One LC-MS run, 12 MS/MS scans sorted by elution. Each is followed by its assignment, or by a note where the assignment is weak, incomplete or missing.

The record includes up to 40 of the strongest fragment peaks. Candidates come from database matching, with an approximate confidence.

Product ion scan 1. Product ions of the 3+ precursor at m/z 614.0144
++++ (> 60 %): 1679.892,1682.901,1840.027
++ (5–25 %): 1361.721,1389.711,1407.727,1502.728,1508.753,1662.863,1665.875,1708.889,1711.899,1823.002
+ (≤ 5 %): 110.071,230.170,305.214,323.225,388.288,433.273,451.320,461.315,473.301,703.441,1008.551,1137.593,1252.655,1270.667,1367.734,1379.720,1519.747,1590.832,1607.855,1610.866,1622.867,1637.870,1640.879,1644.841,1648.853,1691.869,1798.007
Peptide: (+304.21)-RLEEQAAQHK(+304.21) plus a sodium ion in place of a proton (+21.982 Da), site not determined
Match confidence: less likely, 30%
Measured neutral mass: 1839.021 Da
Assignments:
- 451.32: y1
- 1137.59: y7
- 1379.72: y9
- 461.32: b1
- 703.44: b3
- 1252.66: b8
- 1389.71: b9
- 1361.72: y9-H2O
- 1840.03: parent
- 110.07: H immonium
- 305.21: tag ion

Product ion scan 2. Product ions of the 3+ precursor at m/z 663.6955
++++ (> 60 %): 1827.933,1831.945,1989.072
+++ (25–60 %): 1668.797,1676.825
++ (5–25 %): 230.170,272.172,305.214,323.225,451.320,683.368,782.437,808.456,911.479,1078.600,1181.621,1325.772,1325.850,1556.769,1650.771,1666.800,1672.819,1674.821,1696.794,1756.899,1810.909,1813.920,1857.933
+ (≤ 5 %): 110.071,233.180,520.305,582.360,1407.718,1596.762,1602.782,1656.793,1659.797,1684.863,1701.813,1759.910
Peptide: (+304.21)-SQYVENRPEMK(+304.21)
Match confidence: highly likely, 90%
Explained intensity: 26%
Measured neutral mass: 1988.065 Da
Termini: one end was not made by the enzyme
Residues the ladder does not order: S1-Q2, N6-R7, P8-E9
Assignments:
- 451.32: y1
- 582.36: y2
- 808.46: y4
- 1078.60: y6
- 520.31: b2
- 683.37: b3
- 782.44: b4
- 911.48: b5
- 1181.62: b7
- 1407.72: b9
- 1989.07: parent
- 305.21: tag ion

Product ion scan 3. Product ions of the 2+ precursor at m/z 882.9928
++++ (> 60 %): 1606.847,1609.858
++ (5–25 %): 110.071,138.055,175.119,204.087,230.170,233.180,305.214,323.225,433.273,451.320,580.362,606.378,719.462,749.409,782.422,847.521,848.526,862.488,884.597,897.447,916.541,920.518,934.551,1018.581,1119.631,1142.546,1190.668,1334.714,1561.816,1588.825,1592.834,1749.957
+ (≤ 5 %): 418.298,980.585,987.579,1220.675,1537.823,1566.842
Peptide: (+304.21)-QNTTLGVTQLTER
Match confidence: highly likely, 90%
Explained intensity: 14%
Measured neutral mass: 1763.971 Da
Residues the ladder does not order: N2-T4, G6-V7, Q9-E12
Assignments:
- 175.12: y1
- 433.27: b1
- 749.41: b4
- 862.49: b5
- 1018.58: b7
- 1119.63: b8
- 305.21: tag ion

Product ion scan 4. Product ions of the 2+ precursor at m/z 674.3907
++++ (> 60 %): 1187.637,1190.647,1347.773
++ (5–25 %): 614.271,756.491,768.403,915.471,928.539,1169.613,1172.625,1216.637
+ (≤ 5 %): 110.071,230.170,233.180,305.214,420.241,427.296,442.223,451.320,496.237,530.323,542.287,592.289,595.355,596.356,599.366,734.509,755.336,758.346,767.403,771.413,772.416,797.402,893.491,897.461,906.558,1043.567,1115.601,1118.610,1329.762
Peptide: no reliable match
Measured neutral mass: 1346.767 Da

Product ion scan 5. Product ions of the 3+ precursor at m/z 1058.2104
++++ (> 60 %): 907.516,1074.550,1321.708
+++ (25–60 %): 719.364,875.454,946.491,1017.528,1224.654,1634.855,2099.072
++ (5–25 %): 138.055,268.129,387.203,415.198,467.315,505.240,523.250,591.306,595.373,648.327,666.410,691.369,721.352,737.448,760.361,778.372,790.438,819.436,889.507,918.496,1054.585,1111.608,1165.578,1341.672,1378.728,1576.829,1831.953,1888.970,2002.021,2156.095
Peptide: none found
Measured neutral mass: 3171.609 Da

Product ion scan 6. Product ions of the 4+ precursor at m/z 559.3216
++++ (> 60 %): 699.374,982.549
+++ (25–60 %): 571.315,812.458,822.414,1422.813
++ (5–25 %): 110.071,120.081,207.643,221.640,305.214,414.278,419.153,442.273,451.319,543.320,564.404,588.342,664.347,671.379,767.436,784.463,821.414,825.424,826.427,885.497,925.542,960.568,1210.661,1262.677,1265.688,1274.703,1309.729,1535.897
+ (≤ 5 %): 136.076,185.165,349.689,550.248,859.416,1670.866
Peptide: (+304.21)-HEQILVLDPPSDLK(+304.21) with a sodium ion in place of a proton (+21.982 Da) (unlocalised)
Match confidence: highly likely, 90%
Protein: Vesicle-associated membrane protein-associated protein A (Vapa, Q9Z270)
Position in protein: 11-24
Measured neutral mass: 2233.257 Da
Assignments:
- 451.32: y1
- 564.40: y2
- 960.57: y6
- 1210.66: y8
- 1309.73: y9
- 1422.81: y10
- 1535.90: y11
- 442.27: b1
- 221.64: b1 2+
- 571.32: b2
- 699.37: b3
- 812.46: b4
- 925.54: b5
- 1274.70: b8
- 1670.87: b12
- 414.28: a1
- 543.32: a2
- 671.38: a3
- 784.46: a4
- 419.15: int D(+21.98)PPS
- 110.07: H immonium
- 305.21: tag ion

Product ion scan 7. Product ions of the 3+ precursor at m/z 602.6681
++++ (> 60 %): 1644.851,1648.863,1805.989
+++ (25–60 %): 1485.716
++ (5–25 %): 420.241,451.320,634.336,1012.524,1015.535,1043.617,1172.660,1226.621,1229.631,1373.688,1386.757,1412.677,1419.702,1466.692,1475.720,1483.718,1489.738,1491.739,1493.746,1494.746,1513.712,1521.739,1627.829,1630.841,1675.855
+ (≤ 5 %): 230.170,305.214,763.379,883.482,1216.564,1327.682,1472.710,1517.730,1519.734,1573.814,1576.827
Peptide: unidentified
Measured neutral mass: 1804.982 Da

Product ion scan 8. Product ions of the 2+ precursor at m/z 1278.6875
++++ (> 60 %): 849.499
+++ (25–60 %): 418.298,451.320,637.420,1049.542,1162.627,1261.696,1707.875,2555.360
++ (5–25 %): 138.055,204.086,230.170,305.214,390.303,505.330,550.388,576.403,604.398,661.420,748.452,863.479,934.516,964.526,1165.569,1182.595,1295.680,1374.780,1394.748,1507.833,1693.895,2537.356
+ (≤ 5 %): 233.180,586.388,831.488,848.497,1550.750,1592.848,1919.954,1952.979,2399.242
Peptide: (+304.21)-ISVGSDADLVIW(+31.99)DPDSVK(+304.21)
Match confidence: highly likely, 90%
Explained intensity: 86%
Protein: Dihydropyrimidinase-related protein 2 (Dpysl2, P47942)
Position in protein: 401-418
Measured neutral mass: 2555.360 Da
Residues the ladder does not order: P14-D15
Assignments:
- 451.32: y1
- 550.39: y2
- 637.42: y3
- 849.50: y5
- 964.53: y6
- 1182.60: y7
- 1295.68: y8
- 1394.75: y9
- 1507.83: y10
- 1693.90: y12
- 1952.98: y15
- 418.30: b1
- 505.33: b2
- 604.40: b3
- 661.42: b4
- 748.45: b5
- 863.48: b6
- 934.52: b7
- 1049.54: b8
- 1162.63: b9
- 1261.70: b10
- 1374.78: b11
- 1592.85: b12
- 1707.88: b13
- 1919.95: b15
- 831.49: y5-H2O
- 1165.57: y7-NH3
- 586.39: b3-H2O
- 390.30: a1
- 576.40: a3
- 305.21: tag ion

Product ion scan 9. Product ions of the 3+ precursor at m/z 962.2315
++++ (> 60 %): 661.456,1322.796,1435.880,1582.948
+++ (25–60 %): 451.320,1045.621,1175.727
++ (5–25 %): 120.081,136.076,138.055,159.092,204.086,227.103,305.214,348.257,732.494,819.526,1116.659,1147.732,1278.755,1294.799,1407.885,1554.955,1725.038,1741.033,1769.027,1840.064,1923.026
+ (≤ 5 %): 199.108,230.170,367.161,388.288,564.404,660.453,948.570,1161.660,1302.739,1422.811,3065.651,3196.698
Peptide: (+304.21)-K(+304.21)ED(-18.01)LVFIFWAPESAPLK(+304.21)
Match confidence: about even, 50%
Other candidates: (+304.21)-K(+304.21)E(-18.01)DLVFIFWAPESAPLK(+304.21) (about even, 40%)
Measured neutral mass: 2883.673 Da
Assignments for the first candidate:
- 451.32: y1
- 564.40: y2
- 661.46: y3
- 732.49: y4
- 819.53: y5
- 948.57: y6
- 1045.62: y7
- 1116.66: y8
- 1302.74: y9
- 1175.73: b5
- 1322.80: b6
- 1435.88: b7
- 1582.95: b8
- 1769.03: b9
- 1840.06: b10
- 1147.73: a5
- 1294.80: a6
- 1407.89: a7
- 1554.96: a8
- 1741.03: a9
- 199.11: int PE-CO
- 227.10: int PE
- 120.08: F immonium
- 159.09: W immonium
- 305.21: tag ion

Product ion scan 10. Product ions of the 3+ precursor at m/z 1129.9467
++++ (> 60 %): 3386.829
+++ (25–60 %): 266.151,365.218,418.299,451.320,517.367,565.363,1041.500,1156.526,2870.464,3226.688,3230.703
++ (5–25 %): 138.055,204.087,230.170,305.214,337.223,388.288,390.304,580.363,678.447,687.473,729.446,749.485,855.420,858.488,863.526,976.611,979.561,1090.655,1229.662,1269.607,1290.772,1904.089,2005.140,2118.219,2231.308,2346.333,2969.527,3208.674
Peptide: (+304.21)-IVPDEIEEIK(+304.21)ETLIDWC(+57.02)DEK(+304.21) as its M+1 isotope
Match confidence: almost certain, 99%
Explained intensity: 54%
Protein: Gephyrin (Gphn, Q03555)
Position in protein: 58-77
Measured neutral mass: 3386.818 Da (M+1 peak)
Residues the ladder does not order: P3-D4, I6-E8, I9-E11, C17-D18
Assignments:
- 451.32: y1
- 580.36: y2
- 855.42: y4
- 1041.50: y5
- 1156.53: y6
- 1269.61: y7
- 2870.46: y18
- 2969.53: y19
- 418.30: b1
- 517.37: b2
- 729.45: b4
- 858.49: b5
- 1229.66: b8
- 1904.09: b11
- 2005.14: b12
- 2118.22: b13
- 2231.31: b14
- 2346.33: b15
- 390.30: a1
- 3386.83: parent
- 305.21: tag ion

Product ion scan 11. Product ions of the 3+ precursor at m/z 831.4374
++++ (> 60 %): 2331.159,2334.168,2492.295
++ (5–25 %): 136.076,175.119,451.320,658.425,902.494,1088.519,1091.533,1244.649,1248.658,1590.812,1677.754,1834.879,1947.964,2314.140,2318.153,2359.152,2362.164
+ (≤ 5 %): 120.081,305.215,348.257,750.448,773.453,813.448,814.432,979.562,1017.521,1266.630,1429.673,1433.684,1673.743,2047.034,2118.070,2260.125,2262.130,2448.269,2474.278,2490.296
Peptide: (+304.21)-GFIQVYVDQVDEDIVAVTR and a sodium ion in place of a proton (+21.982 Da), position not fixed by the fragments
Match confidence: highly likely, 90%
Protein: Glycogen debranching enzyme (Agl, A6HVA9)
Position in protein: 716-734
Measured neutral mass: 2491.290 Da
Assignments:
- 175.12: y1
- 658.43: y6
- 773.45: y7
- 902.49: y8
- 1017.52: y9
- 1244.65: y11
- 750.45: b4
- 1248.66: b8
- 1590.81: b11
- 1834.88: b13
- 1947.96: b14
- 2047.03: b15
- 2118.07: b16
- 2492.30: parent
- 120.08: F immonium
- 136.08: Y immonium
- 305.22: tag ion

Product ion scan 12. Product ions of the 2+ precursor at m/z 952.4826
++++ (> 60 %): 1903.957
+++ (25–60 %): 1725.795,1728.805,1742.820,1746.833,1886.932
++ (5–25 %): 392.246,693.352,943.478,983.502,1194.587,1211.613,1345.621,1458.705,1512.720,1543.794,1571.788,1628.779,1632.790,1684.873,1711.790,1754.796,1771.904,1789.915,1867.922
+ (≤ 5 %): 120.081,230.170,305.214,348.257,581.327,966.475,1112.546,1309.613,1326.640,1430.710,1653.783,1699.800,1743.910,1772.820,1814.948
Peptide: (+304.21)-SWDVETATELLLSN and a sodium ion in place of a proton (+21.982 Da), position not fixed by the fragments
Match confidence: highly likely, 90%
Measured neutral mass: 1902.951 Da
Assignments:
- 983.50: y9
- 1112.55: y10
- 1211.61: y11
- 1326.64: y12
- 1512.72: y13
- 392.25: b1
- 693.35: b3
- 1194.59: b8
- 1345.62: b9
- 1458.71: b10
- 1571.79: b11
- 1684.87: b12
- 1771.90: b13
- 966.48: y9-NH3
- 1309.61: y12-NH3
- 1430.71: a10
- 1543.79: a11
- 1743.91: a13
- 943.48: parent-H2O 2+
- 1903.96: parent
- 305.21: tag ion

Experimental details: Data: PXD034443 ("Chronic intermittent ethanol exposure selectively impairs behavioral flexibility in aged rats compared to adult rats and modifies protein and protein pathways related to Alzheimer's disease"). Source organism: Rattus norvegicus. Sample conditions: material: hippocampus; time: aged (70 weeks old at start); tmt mix: ethanol gavage and water gavage rats; fraction: 23. The protease here was trypsin. Data acquired on Q Exactive HF.